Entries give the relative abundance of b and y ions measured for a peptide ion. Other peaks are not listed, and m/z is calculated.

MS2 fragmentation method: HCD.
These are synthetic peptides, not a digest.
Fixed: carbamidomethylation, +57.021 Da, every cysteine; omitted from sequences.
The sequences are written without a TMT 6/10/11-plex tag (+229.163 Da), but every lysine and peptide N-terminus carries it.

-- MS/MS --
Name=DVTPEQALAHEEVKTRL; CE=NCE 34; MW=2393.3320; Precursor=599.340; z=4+
m/z Intensität Zuordnung
132.102 20 y1
288.203 10 y2
345.197 160 b1
389.251 10 y3
414.245 200 y8^3+
423.292 40 y5^2+
437.924 80 y9^3+
444.266 290 b2
475.619 50 y10^3+
487.813 100 y6^2+
499.298 40 y11^3+
541.984 10 y12^3+
545.313 999 b3
552.335 210 y7^2+
617.349 40 y14^3+
620.864 400 y8^2+
646.346 10 b10^2+
656.383 539 y9^2+
712.925 260 y10^2+
748.443 250 y11^2+
771.409 220 b5
812.473 110 y12^2+
876.994 30 y13^2+
899.467 50 b6
925.520 30 y14^2+
970.504 70 b7
974.620 20 y6
1083.588 20 b8
1103.662 30 y7
1154.625 30 b9
1240.721 10 y8

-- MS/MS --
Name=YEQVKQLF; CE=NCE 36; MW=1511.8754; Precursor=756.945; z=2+
m/z Intensität Zuordnung
166.086 20 y1
393.234 360 b1
522.276 490 b2
553.834 519 b5^2+
617.863 999 b6^2+
650.335 569 b3
674.405 490 b7^2+
749.403 529 b4
764.487 480 y4
863.555 190 y5
991.614 200 y6
1106.661 30 b5
1120.656 290 y7

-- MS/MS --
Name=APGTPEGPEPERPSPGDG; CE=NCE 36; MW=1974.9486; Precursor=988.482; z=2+
m/z Intensität Zuordnung
301.207 999 b1
345.140 200 y4
398.260 30 b2
432.173 20 y5
455.282 90 b3
529.225 60 y6
556.329 270 b4
685.326 140 y7
710.821 70 y14^2+
724.373 80 b12^2+
761.344 10 y15^2+
782.425 110 b6
816.415 30 b14^2+
838.382 70 y17^2+
839.446 50 b7
911.422 310 y9
950.966 230 b17^2+
1040.464 10 y10
1065.541 90 b9
1137.517 70 y11
1194.539 250 y12
1291.637 30 b11
1323.581 30 y13
1420.634 210 y14
1521.682 10 y15
1578.703 20 y16
1675.756 190 y17

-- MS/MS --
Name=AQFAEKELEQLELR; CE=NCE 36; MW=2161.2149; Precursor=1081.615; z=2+
m/z Intensität Zuordnung
175.119 689 y1
288.203 999 y2
301.207 609 b1
417.246 120 y3
429.266 699 b2
530.330 140 y4
576.334 340 b3
631.861 160 b7^2+
647.371 300 b4
658.388 659 y5
688.403 140 b8^2+
693.911 250 y9^2+
752.924 330 b9^2+
758.433 90 y10^2+
776.414 320 b5
787.431 160 y6
793.951 130 y11^2+
816.953 589 b10^2+
867.485 190 y12^2+
873.496 330 b11^2+
900.515 519 y7
931.515 280 y13^2+
938.017 719 b12^2+
994.559 350 b13^2+
1029.557 250 y8
1133.672 220 b6
1262.714 370 b7
1375.799 180 b8
1386.815 310 y9
1504.841 270 b9
1515.858 170 y10
1586.895 280 y11
1632.900 120 b10
1733.964 170 y12
1745.984 70 b11
1875.026 120 b12
1988.110 80 b13

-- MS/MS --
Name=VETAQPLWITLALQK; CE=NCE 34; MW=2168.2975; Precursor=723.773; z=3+
m/z Intensität Zuordnung
376.276 549 y1
504.334 619 y2
617.418 729 y3
630.366 110 b4
688.456 579 y4
758.425 999 b5
801.540 190 y5
855.477 40 b6
902.587 310 y6
968.561 889 b7
1015.671 120 y7
1154.641 140 b8
1201.751 40 y8
1267.725 50 b9

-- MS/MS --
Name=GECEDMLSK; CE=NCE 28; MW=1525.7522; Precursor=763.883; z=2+
m/z Intensität Zuordnung
287.192 130 b1
376.276 280 y1
416.234 210 b2
463.308 470 y2
576.265 100 b3
576.392 180 y3
705.307 190 b4
707.432 440 y4
820.334 999 b5
822.459 150 y5
951.375 370 b6
1064.459 290 b7
1111.532 160 y7
1151.491 150 b8
1240.575 50 y8